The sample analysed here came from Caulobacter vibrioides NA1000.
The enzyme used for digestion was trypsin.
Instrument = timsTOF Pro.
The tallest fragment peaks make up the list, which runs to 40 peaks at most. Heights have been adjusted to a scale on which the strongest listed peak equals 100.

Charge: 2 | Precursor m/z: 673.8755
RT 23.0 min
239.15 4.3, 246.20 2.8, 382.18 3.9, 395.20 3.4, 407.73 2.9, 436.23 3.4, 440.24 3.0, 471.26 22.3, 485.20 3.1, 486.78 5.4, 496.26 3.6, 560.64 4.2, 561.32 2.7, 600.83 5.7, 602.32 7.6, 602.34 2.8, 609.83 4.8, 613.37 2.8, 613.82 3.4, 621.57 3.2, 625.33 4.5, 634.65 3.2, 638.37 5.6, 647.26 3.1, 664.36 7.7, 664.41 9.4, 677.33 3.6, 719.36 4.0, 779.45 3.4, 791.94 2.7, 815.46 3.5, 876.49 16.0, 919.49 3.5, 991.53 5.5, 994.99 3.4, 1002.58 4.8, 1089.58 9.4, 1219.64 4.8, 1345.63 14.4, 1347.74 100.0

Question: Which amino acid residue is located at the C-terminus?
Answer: It is arginine (R).

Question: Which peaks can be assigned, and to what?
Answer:
b2-H2O 239.15
b4 471.26
y8(2+) 496.26
y10-H2O(2+) 600.83
y10(2+) 609.83
y5 664.41
y6 779.45
y7 876.49
y8 991.53

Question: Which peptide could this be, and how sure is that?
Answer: KQVDPDKTLFR 0.99